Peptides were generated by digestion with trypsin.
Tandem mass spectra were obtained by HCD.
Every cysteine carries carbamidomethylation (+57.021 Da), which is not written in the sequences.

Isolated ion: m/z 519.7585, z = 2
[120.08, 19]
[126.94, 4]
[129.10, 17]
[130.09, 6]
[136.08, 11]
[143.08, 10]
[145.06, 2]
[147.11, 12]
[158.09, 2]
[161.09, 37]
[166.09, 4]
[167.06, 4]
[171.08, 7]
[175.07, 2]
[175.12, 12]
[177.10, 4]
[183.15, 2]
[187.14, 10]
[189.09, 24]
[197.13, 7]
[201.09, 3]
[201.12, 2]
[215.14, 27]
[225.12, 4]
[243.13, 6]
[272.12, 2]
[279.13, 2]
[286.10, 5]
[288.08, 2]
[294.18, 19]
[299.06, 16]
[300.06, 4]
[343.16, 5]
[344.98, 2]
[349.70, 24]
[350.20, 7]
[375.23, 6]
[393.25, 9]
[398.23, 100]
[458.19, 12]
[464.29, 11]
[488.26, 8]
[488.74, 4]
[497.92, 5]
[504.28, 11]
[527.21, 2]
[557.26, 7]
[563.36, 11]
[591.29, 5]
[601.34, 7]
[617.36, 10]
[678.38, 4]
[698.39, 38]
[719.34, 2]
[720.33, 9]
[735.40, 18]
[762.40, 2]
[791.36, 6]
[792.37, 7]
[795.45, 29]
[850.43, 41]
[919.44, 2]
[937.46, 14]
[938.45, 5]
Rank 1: TSDGDVAVFK
Match confidence: almost certain, 99%
Runners-up: none
Mods: none
Theoretical neutral mass: 1037.5029 Da
Precursor error: -0.5 ppm
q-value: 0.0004
Neutral mass: 1037.502 Da
Cleavage: one end was not made by the enzyme
Stretches of unproven order: none
Ion assignments: y1 at 147.11, y2 at 294.18, y3 at 393.25, y4 at 464.29, y5 at 563.36, y6 at 678.38, y7 at 735.40, y8 at 850.43, y9 at 937.46, b2 at 189.09, y1-18 at 129.10, y1-17 at 130.09, y9-18 at 919.44, b2-18 at 171.08, b3-18 at 286.10, a2 at 161.09, internal GDV at 272.12, internal DGD at 288.08, internal GDVA at 343.16, imm(F) at 120.08